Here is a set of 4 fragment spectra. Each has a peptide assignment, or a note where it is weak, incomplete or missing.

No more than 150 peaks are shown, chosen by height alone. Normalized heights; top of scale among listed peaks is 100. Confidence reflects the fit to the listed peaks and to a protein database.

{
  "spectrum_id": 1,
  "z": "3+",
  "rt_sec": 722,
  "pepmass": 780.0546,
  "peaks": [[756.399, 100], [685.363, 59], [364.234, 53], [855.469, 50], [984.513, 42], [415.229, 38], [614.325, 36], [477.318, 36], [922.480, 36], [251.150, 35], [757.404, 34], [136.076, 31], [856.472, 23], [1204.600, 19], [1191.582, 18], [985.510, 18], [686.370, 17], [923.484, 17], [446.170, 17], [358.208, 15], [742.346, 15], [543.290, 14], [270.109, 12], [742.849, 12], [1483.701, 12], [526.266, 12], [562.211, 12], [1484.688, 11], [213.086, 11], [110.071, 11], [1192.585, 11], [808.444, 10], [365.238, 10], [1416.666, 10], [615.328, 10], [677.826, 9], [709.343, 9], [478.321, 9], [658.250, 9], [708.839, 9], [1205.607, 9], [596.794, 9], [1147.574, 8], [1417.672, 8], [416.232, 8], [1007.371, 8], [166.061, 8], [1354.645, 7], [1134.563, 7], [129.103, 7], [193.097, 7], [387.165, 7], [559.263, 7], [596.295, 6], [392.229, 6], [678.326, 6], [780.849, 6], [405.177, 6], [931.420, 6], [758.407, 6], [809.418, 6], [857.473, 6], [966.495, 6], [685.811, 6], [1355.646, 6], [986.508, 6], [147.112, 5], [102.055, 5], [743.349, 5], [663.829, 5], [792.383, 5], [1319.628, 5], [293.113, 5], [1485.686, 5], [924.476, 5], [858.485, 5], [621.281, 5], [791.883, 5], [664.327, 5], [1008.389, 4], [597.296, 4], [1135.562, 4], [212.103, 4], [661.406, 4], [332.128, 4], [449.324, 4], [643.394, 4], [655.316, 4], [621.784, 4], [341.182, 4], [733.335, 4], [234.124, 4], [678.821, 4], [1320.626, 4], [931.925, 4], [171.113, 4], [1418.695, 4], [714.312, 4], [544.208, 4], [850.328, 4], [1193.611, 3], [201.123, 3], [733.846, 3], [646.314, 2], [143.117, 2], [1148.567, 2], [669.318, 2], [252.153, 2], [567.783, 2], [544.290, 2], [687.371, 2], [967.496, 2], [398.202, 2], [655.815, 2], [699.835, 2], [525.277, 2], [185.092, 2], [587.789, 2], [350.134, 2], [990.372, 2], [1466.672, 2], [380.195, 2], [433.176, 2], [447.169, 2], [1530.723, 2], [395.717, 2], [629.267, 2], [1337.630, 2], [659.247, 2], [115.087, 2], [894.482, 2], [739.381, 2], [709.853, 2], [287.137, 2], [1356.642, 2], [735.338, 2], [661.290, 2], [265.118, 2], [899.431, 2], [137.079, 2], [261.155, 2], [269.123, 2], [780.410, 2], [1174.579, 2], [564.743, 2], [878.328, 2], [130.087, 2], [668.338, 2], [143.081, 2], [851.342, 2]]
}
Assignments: 147.112 = y1+, 261.155 = y2+, 358.208 = y3+, 415.229 = y4+, 543.290 = y5+, 614.325 = y6+, 685.363 = y7+, 756.399 = y8+, 855.469 = y9+, 984.513 = y10+, 1147.574 = y11+, 1204.600 = y12+, 1319.628 = y13+, 1416.666 = y14+, 708.839 = y14++, 1530.723 = y15+, 931.420 = y18++, 251.150 = b2+, 364.234 = b3+, 477.318 = b4+, 661.406 = b6+, 808.444 = b7+, 922.480 = b8+, 1134.563 = b10+, 567.783 = b10++, 1191.582 = b11+, 596.295 = b11++, 1354.645 = b12+, 677.826 = b12++, 1483.701 = b13+, 742.346 = b13++, 791.883 = b14++, 129.103 = y1-H2O+, 130.087 = y1-NH3+, 341.182 = y3-NH3+, 398.202 = y4-NH3+, 526.266 = y5-NH3+, 668.338 = y7-NH3+, 739.381 = y8-NH3+, 966.495 = y10-H2O+, 699.835 = y14-H2O++, 643.394 = b6-H2O+, 395.717 = b7-H2O++, 858.485 = b8-CH4SO+, 1337.630 = b12-NH3+, 669.318 = b12-NH3++, 1466.672 = b13-NH3+, 733.335 = b13-H2O++, 449.324 = a4+, 894.482 = a8+, 115.087 = int(AA-CO), 143.081 = int(AA), 143.117 = int(VA-CO), 171.113 = int(VA), 185.092 = int(PS), 212.103 = int(NP), 213.086 = int(PD), 265.118 = int(YE-CO), 269.123 = int(GPN), 270.109 = int(PDG), 293.113 = int(YE), 332.128 = int(PSM[Oxidation]), 350.134 = int(GYE), 446.170 = int(PSM[Oxidation]N), 562.211 = int(PDGYE), 658.250 = int(PSM[Oxidation]NPD), 102.055 = immonium E, 110.071 = immonium H, 136.076 = immonium Y, 137.079 = immonium Y 13C, 252.153 = b2+ 13C, 365.238 = b3+ 13C, 416.232 = y4+ 13C, 478.321 = b4+ 13C, 544.290 = y5+ 13C, 596.794 = b11++ 13C, 597.296 = b11++ 13C2, 615.328 = y6+ 13C, 678.326 = b12++ 13C, 686.370 = y7+ 13C, 687.371 = y7+ 13C2, 709.343 = y14++ 13C, 742.849 = b13++ 13C, 743.349 = b13++ 13C2, 757.404 = y8+ 13C, 758.407 = y8+ 13C2, 792.383 = b14++ 13C, 856.472 = y9+ 13C, 857.473 = y9+ 13C2, 923.484 = b8+ 13C, 931.925 = y18++ 13C, 967.496 = y10-H2O+ 13C, 985.510 = y10+ 13C, 986.508 = y10+ 13C2, 1135.562 = b10+ 13C, 1192.585 = b11+ 13C, 1205.607 = y12+ 13C, 1320.626 = y13+ 13C, 1355.646 = b12+ 13C, 1356.642 = b12+ 13C2, 1417.672 = y14+ 13C
Interpretation: IHILPSM[Oxidation]NPDGYEVAAAQGPNK
Match confidence: 99%
Lower-ranked matches: nothing close
Theoretical neutral mass: 2337.1423 Da
Order not fixed by the main ion series: I1-H2, P5-S6

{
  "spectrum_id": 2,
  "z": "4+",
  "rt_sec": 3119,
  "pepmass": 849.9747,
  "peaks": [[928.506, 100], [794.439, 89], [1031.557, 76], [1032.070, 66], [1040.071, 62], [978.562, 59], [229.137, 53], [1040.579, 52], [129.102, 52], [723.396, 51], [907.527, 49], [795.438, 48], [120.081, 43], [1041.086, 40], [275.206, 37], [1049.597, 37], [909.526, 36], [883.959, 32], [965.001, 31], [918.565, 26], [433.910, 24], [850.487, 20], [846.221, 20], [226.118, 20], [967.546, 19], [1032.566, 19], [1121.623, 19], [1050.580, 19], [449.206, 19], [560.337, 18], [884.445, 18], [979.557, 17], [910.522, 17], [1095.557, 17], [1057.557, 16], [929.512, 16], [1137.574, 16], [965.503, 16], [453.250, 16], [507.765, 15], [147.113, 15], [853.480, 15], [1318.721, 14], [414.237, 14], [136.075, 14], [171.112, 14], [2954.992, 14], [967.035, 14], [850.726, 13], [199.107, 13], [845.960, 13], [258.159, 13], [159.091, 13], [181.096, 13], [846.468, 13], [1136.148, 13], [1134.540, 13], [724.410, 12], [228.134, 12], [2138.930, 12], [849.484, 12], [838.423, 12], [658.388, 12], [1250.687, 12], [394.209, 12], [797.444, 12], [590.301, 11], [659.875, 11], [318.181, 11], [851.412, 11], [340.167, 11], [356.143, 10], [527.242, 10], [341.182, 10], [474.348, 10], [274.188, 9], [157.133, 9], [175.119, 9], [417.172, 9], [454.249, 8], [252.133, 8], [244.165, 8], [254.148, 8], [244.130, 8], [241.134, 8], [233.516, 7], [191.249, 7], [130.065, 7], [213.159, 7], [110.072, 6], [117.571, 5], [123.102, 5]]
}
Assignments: 147.113 = y1+, 275.206 = y2+, 560.337 = y5+, 723.396 = y6+, 794.439 = y7+, 907.527 = y8+, 978.562 = y9+, 1049.597 = y10+, 1318.721 = y13+, 659.875 = y13++, 507.765 = b11++, 1040.071 = b20++, 129.102 = y1-H2O+, 527.242 = b5-NH3+, 853.480 = b17-NH3++, 909.526 = b18-H2O++, 967.035 = b19-NH3++, 1031.557 = b20-NH3++, 226.118 = int(TAA-H2O), 244.130 = int(TAA), 341.182 = int(PTAA), 414.237 = int(GLDK), 136.075 = immonium Y, 795.438 = y7+ 13C, 979.557 = y9+ 13C, 1040.579 = b20++ 13C, 1041.086 = b20++ 13C2
Interpretation: QATKDAGTIAGLNVLRIINEPTAAAIAYGLDKK
Match confidence: 90%
Lower-ranked matches: nothing close
Theoretical neutral mass: 3395.8777 Da
Order not fixed by the main ion series: Q1-G11, L12-E20, P21-A23, G29-D31

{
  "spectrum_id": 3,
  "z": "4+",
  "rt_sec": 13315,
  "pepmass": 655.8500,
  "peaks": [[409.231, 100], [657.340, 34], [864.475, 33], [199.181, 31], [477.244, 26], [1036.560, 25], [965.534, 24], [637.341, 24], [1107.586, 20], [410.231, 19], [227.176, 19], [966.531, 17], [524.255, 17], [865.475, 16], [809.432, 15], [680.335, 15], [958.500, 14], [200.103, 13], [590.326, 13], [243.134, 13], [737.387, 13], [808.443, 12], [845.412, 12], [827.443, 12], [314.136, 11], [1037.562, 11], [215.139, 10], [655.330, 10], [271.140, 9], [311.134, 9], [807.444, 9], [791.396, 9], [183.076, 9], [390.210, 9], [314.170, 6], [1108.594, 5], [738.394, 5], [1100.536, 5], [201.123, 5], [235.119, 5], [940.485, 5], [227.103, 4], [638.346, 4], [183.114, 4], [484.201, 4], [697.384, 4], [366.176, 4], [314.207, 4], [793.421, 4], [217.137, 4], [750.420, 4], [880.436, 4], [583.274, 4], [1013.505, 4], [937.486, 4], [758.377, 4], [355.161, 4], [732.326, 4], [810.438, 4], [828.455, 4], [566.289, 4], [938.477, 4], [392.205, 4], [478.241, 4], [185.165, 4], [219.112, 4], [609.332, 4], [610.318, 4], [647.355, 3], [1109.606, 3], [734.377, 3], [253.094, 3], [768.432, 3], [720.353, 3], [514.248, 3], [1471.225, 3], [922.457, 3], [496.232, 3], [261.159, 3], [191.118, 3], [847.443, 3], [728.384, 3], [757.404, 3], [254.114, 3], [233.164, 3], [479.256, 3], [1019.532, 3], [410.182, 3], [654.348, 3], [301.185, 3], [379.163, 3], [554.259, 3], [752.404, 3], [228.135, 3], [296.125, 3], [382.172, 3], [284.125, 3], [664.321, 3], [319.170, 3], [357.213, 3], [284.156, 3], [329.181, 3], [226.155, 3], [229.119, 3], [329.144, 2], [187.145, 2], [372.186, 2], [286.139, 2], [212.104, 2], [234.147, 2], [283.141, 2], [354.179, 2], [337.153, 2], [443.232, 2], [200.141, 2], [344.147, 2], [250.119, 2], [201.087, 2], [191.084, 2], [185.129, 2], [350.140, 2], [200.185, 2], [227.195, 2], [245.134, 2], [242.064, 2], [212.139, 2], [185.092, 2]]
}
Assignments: 409.231 = y3+, 524.255 = y4+, 637.341 = y5+, 319.170 = y5++, 750.420 = y6+, 807.444 = y7+, 864.475 = y8+, 965.534 = y9+, 1036.560 = y10+, 1107.586 = y11+, 479.256 = y14+++, 227.176 = b2+, 314.207 = b3+, 728.384 = b7+, 827.443 = b8+, 958.500 = b9+, 392.205 = y3-NH3+, 847.443 = y8-NH3+, 1019.532 = y10-NH3+, 937.486 = y18-H2O++, 609.332 = b6-H2O+, 809.432 = b8-H2O+, 940.485 = b9-H2O+, 199.181 = a2+, 183.076 = int(EA-H2O), 183.114 = int(IS-H2O), 185.092 = int(SP), 200.103 = int(AQ), 201.087 = int(EA), 201.123 = int(IS), 215.139 = int(LE-CO), 217.137 = int(ML-CO), 227.103 = int(PE), 228.135 = int(GGI), 229.119 = int(ID), 235.119 = int(PH), 243.134 = int(LE), 245.134 = int(ML), 271.140 = int(AQA), 296.125 = int(SPE-H2O), 311.134 = int(EAQ-H2O), 314.136 = int(SPE), 314.170 = int(LEA), 329.144 = int(EAQ), 329.181 = int(TGGI), 372.186 = int(QAAT), 514.248 = int(PESTV), 200.185 = a2+ 13C, 410.231 = y3+ 13C, 638.346 = y5+ 13C, 808.443 = y7+ 13C, 810.438 = b8-H2O+ 13C, 865.475 = y8+ 13C, 966.531 = y9+ 13C, 1037.562 = y10+ 13C, 1108.594 = y11+ 13C, 1109.606 = y11+ 13C2
Interpretation: LISPESTVMLLEAQAATGGIIDPHR selected as M+1
Match confidence: 80%
Lower-ranked matches: LISPESTVMLLEAQ[Deamidated]AATGGIIDPHR (confidence 5%)
The extra dalton could be deamidation or an isotope peak.

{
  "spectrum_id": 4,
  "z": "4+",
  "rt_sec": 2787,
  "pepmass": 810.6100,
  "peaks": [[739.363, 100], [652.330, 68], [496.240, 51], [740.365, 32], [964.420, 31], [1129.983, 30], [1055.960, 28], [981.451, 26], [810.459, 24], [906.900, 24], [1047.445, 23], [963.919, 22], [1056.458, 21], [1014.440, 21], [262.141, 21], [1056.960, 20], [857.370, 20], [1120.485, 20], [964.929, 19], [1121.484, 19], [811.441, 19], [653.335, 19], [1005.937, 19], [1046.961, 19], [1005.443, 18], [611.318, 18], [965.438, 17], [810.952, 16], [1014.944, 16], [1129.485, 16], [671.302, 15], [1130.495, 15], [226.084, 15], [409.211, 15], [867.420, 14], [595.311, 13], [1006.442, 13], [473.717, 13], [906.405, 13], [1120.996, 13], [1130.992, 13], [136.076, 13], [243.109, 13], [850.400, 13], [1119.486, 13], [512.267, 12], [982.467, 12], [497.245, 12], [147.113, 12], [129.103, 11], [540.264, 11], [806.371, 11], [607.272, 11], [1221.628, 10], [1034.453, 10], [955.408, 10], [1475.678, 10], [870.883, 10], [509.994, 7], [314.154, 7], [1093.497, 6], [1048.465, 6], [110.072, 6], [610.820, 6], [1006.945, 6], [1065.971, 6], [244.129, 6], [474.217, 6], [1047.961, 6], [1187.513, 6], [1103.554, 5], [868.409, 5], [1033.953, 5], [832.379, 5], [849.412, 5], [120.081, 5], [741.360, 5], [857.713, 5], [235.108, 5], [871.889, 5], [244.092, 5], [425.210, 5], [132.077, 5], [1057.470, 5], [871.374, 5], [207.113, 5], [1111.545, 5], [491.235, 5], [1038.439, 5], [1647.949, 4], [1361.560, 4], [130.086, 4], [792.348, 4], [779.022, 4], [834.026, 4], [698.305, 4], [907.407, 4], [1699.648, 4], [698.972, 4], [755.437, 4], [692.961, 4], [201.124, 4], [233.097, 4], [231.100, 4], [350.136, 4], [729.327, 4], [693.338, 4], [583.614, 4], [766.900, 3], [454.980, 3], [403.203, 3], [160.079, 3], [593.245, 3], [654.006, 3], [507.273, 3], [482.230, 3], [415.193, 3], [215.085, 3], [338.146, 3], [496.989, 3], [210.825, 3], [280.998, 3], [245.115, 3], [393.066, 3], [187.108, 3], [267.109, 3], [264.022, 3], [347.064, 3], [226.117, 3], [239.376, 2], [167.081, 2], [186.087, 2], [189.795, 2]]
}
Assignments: 147.113 = y1+, 262.141 = y2+, 409.211 = y3+, 496.240 = y4+, 595.311 = y5+, 652.330 = y6+, 739.363 = y7+, 867.420 = y8+, 981.451 = y9+, 491.235 = y9++, 233.097 = b2+, 403.203 = b4+, 540.264 = b5+, 671.302 = b6+, 857.370 = b7+, 1119.486 = b9+, 1361.560 = b11+, 806.371 = b13++, 870.883 = b14++, 906.405 = b15++, 963.919 = b16++, 1014.440 = b17++, 1129.485 = b19++, 834.026 = b21+++, 129.103 = y1-H2O+, 130.086 = y1-NH3+, 244.129 = y2-H2O+, 245.115 = y2-NH3+, 849.412 = y8-H2O+, 850.400 = y8-NH3+, 425.210 = y8-H2O++, 482.230 = y9-H2O++, 1093.497 = y10-NH3+, 215.085 = b2-H2O+, 314.154 = b3-H2O+, 729.327 = b12-NH3++, 955.408 = b16-NH3++, 1005.443 = b17-H2O++, 1055.960 = b18-H2O++, 1120.485 = b19-H2O++, 512.267 = a5+, 187.108 = int(VS), 201.124 = int(TV), 207.113 = int(SF-CO), 226.084 = int(EN-H2O), 231.100 = int(TE), 235.108 = int(SF), 243.109 = int(NQ), 244.092 = int(EN), 267.109 = int(HE), 338.146 = int(HEA), 350.136 = int(SFD), 110.072 = immonium H, 120.081 = immonium F, 497.245 = y4+ 13C, 653.335 = y6+ 13C, 740.365 = y7+ 13C, 906.900 = b15++ 13C, 907.407 = b15++ 13C2, 964.420 = b16++ 13C, 964.929 = b16++ 13C2, 965.438 = b16++ 13C3, 1005.937 = b17-H2O++ 13C, 1006.442 = b17-H2O++ 13C2, 1006.945 = b17-H2O++ 13C3, 1014.944 = b17++ 13C, 1056.458 = b18-H2O++ 13C, 1056.960 = b18-H2O++ 13C2, 1057.470 = b18-H2O++ 13C3, 1120.996 = b19-H2O++ 13C, 1129.983 = b19++ 13C, 1130.495 = b19++ 13C2, 1130.992 = b19++ 13C3
Interpretation: MTVAHMWFDNQIHEADTTENQSGVSFDK selected as M+1
Match confidence: 85%
Lower-ranked matches: nothing close
Theoretical neutral mass: 3237.4132 Da
Order not fixed by the main ion series: M1-T2, V3-A4, F8-D9, N10-Q11, I12-H13, T18-E19

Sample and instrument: Source organism: Homo sapiens. The proteins had been digested by trypsin. Fragmentation technique: HCD.